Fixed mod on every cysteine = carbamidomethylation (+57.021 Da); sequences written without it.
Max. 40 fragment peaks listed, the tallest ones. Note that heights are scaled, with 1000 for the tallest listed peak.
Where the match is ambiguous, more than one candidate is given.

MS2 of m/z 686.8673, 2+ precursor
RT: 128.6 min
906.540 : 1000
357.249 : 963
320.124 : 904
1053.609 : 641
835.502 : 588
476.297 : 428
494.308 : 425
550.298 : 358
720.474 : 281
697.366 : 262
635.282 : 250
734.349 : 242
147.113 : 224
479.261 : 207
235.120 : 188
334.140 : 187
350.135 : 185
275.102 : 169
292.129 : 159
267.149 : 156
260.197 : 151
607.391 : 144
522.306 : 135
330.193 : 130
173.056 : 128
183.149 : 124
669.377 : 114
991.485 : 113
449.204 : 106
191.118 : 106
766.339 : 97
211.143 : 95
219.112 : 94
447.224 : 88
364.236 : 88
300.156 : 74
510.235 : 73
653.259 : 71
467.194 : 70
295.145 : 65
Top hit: DGFFADLIHPLK
Assignment confidence: 0.99
Precursor error: +1.0 ppm
Matched intensity: 78%
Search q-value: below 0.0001
Protein match: AMP-ligase (Bd3151, Q6MIK4)
Protein positions: 118-129
Organism: Bdellovibrio bacteriovorus
Measured neutral mass: 1371.720 Da
Ion assignments: 906.54 y8, 357.25 y3, 320.12 b3, 1053.61 y9, 835.50 y7, 476.30 y4-H2O, 494.31 y4, 720.47 y6, 147.11 y1, 479.26 internal DLIH, 235.12 internal HP, 334.14 internal FAD, 292.13 a3, 267.15 internal FF-CO, 260.20 y2, 607.39 y5, 173.06 b2, 183.15 internal PL-CO, 191.12 internal FA-CO, 766.34 b7, 211.14 internal PL, 219.11 internal FA, 447.22 internal FADL, 364.24 internal LIH, 300.16 internal ADL, 653.26 b6, 467.19 b4, 295.15 internal FF

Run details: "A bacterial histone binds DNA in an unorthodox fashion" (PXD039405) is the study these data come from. Experimental condition: organism: Bdellovibrio bacteriovorus; material: cells; extract: whole cell extract; method: Q Exactive, HCD, 120 min gradient. The peptides result from digestion with trypsin. How were the ions fragmented? By HCD.